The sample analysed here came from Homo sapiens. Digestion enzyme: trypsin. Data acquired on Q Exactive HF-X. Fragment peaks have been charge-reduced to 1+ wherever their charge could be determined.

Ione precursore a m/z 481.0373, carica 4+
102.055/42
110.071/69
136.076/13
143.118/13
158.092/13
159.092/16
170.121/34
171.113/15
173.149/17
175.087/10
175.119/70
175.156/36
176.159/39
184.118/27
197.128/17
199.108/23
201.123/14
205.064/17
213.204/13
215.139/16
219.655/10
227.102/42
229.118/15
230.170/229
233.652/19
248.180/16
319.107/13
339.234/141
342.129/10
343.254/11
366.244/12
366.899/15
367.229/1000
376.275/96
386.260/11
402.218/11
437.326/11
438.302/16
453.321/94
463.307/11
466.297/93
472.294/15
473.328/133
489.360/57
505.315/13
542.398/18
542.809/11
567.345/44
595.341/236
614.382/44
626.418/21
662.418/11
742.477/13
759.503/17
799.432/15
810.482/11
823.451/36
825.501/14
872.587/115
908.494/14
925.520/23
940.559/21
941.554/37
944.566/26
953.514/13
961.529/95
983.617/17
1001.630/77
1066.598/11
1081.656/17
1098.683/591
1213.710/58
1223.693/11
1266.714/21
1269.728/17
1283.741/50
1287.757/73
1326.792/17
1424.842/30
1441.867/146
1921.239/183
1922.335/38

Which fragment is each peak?
102.06 is imm. E | 110.07 is imm. H | 158.09 is y1-NH3 | 175.12 is y1 | 184.12 is b1 2+ | 199.11 is internal-PE-CO | 201.12 is internal-VE-CO | 227.10 is internal-PE | 229.12 is internal-VE | 230.17 is cleaved tag | 233.65 is b2 2+ | 339.23 is a1 | 342.13 is internal-DPE | 366.90 is y7 3+ | 367.23 is b1 | 438.30 is a2 | 466.30 is b2 | 567.35 is a3 | 595.34 is b3 | 742.48 is y4-NH3 | 759.50 is y4 | 823.45 is b5 | 825.50 is internal-PEIQK(+229.16) | 872.59 is y5 | 983.62 is y6-H2O | 1001.63 is y6 | 1081.66 is y7-NH3 | 1098.68 is y7 | 1213.71 is y8 | 1326.79 is y9

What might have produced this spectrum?
(+229.16)-HVEIDPEIQK(+229.16)VR
Assignment confidence: confident

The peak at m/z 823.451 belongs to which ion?
m/z 823.451 represents b5, namely the first 5 residues (HVEID), charge 1+.

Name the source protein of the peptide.
Keratin, type II cytoskeletal 4 (KRT4, P19013), residues 123 to 134.

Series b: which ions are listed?
b1, b2, b3 and b5.

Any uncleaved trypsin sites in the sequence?
The enzyme failed to cut after K10, giving a count of 1.